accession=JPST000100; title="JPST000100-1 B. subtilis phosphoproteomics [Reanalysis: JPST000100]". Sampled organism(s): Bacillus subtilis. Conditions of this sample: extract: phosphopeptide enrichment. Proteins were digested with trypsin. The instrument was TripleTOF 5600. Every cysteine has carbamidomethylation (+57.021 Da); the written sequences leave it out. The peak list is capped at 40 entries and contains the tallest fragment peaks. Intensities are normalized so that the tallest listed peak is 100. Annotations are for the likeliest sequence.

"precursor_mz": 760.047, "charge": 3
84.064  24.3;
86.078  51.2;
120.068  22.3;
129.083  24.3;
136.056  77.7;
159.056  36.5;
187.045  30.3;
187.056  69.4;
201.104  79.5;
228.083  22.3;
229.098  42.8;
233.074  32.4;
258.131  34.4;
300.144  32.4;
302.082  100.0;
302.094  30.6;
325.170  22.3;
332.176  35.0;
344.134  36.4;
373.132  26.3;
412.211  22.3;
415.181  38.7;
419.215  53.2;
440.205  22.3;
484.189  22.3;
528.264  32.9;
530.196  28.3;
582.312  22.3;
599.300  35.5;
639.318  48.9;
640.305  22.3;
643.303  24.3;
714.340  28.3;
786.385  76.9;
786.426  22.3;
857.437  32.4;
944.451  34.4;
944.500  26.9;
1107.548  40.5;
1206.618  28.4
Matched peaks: 639.318 [y6]; 786.385 [y7 +F]; 857.437 [y8 +A]; 944.451 [y9 +S]; 302.094 [b3 +DAD]; 415.181 [b4 +L]; 643.303 [b6 +DL]; 714.340 [b7 +A]
Interpretation: DADLDLAASSIVYSAFGYSGQK
P(correct): 90%
Modified residues: none | Share of listed intensity explained: 21% | Bonds covered: 8 of 21 | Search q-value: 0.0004